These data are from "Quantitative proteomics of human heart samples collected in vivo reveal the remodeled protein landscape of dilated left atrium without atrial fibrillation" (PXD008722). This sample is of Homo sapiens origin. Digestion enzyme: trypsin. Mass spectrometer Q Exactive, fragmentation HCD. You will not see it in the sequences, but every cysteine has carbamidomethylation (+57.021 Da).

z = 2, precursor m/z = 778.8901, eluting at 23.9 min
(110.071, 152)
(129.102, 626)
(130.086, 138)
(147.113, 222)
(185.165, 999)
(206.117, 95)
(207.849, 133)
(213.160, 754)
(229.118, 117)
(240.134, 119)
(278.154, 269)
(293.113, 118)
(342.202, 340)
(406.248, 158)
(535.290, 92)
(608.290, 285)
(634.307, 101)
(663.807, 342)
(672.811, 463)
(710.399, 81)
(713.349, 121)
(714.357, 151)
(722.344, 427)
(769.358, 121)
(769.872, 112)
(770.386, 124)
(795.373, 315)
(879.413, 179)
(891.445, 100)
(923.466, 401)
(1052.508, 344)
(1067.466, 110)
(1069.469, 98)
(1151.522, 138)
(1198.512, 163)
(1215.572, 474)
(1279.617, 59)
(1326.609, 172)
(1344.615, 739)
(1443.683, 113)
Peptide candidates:
  IVEYEKEMEKMK (99%)
Mods: none; Calculated mass: 1555.7626 Da; Share of listed intensity explained: 83%; Backbone bonds with an ion: 11 of 11; Protein match: ATP synthase peripheral stalk subunit d, mitochondrial (ATP5PD, O75947); Position in protein: 112-123; Taxon: Homo sapiens; Order taken from the database: none
Fragment ions: 185.165 a2, 213.160 b2, 1344.615 y10, 129.102 y1-H2O, 1215.572 y9, 672.811 y10 2+, 722.344 y11 2+, 923.466 y7, 1052.508 y8, 663.807 y10-H2O 2+, 342.202 b3, 795.373 y6, 608.290 y9 2+, 278.154 y2, 147.113 y1, 1326.609 y10-H2O, 406.248 y3, 130.086 y1-NH3, 1151.522 b9, 293.113 EY internal, 229.118 VE internal, 1443.683 y11, 634.307 b5, 891.445 b7, 535.290 y4, 1279.617 b10